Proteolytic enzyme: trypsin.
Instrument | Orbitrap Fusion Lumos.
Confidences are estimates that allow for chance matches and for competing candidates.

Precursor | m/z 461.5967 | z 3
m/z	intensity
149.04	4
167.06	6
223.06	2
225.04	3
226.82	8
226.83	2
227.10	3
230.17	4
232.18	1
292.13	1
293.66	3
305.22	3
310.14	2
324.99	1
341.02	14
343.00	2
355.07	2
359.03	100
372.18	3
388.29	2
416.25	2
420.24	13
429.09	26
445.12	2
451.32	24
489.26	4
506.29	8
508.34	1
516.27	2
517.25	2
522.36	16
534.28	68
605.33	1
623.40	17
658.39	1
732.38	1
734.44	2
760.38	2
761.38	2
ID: (tmtpro)-DNPETAK(tmtpro)
Est. probability: 0.99
PTMs: a TMTpro tag on the N-terminus and a TMTpro tag on K7
Formula: C47[13C]14H101N11[15N]4O20
Error: -1.1 ppm
Intensity explained: 45%
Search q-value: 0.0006
Stretches of unproven order: P3-E4
Ions assigned:
y1 451.32
y2 522.36
y3 623.40
b1 420.24
b2 534.28
b4 760.38
y4-H2O 734.44
y5-H2O++ 416.25
b2-H2O 516.27
b2-NH3 517.25
a2 506.29
a4 732.38
int(PE) 227.10
intact tag 305.22